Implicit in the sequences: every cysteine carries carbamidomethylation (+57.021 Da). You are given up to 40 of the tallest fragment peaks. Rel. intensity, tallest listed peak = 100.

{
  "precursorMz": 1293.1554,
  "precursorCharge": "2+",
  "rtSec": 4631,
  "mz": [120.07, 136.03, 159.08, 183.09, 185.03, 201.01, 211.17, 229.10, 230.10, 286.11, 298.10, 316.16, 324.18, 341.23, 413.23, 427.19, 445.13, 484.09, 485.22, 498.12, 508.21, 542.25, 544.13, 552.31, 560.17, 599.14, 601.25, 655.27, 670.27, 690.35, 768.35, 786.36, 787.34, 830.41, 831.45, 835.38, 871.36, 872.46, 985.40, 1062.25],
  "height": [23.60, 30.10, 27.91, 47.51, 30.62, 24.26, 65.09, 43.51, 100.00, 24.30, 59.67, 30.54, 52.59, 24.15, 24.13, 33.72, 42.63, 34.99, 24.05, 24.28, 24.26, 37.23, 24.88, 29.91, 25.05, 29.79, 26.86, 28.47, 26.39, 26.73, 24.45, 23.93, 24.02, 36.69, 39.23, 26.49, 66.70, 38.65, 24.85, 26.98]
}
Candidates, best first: {"DLSFPILISSDLQTAISNADSSYK": "90%"}
Error: +2.1 ppm | Share of listed intensity explained: 51% | Protein's organism: Saccharomyces cerevisiae
Interpreted peaks: 871.36 y8 | 211.17 b2-H2O | 298.10 b3-H2O | 229.10 b2 | 445.13 b4-H2O | 872.46 y8 13C | 542.25 b5-H2O | 484.09 y4 | 316.16 b3 | 136.03 Imm-Y | 599.14 y5 | 655.27 b6-H2O | 1062.25 y20^2+ | 690.35 y13-H2O^2+ | 670.27 y6 | 560.17 b5 | 768.35 b7-H2O | 201.01 a2 | 786.36 b7 | 120.07 Imm-F

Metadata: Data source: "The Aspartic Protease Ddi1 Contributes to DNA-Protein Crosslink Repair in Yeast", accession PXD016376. Sample from Saccharomyces cerevisiae. The sample: material: chromatin fraction. The peptides result from digestion with trypsin. Which instrument and fragmentation? Orbitrap Fusion and HCD. Fragment m/z values are accurate only to about 0.5.